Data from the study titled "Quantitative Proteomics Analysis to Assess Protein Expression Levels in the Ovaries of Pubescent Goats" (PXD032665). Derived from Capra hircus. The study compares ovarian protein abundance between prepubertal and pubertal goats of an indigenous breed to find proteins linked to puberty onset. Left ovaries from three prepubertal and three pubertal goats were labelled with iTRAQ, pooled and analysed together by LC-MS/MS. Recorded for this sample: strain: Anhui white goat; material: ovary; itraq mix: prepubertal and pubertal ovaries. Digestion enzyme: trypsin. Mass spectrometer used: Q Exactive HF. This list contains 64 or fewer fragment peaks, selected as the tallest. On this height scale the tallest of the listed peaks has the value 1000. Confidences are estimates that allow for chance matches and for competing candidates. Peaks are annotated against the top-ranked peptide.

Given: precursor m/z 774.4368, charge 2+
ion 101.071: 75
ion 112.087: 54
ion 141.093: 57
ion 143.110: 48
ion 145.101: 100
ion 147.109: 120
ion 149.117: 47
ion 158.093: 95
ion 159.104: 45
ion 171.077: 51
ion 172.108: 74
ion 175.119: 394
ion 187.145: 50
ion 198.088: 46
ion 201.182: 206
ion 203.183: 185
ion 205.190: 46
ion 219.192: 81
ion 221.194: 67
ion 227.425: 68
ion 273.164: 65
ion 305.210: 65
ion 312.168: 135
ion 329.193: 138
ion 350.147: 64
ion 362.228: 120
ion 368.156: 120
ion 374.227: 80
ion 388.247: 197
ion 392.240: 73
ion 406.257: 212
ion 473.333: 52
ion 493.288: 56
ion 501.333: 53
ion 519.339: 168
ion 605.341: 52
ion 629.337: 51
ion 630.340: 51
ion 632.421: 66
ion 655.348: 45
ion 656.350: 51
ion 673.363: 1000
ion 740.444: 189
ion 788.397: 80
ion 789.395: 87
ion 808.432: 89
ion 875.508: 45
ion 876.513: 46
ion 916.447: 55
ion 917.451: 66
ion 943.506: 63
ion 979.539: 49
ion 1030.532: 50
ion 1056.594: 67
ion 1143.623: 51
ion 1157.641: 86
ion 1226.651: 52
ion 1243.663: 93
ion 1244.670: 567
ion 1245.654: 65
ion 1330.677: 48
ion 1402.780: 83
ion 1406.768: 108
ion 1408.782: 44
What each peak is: 175.119 y_1+ +R | 329.193 y_3+ +PG | 740.444 y_7+ | 392.240 b_1+ +[+304.2054]-S | 493.288 b_2+ +T | 808.432 b_5+ +ISD | 158.093 y_1-NH3+ | 312.168 y_3-NH3+ | 101.071 imm. Q | 112.087 imm. R-NH3 | 305.210 tag ion
Rank 1: [+304.2054]-STISDVALQPGR (confidence 65%)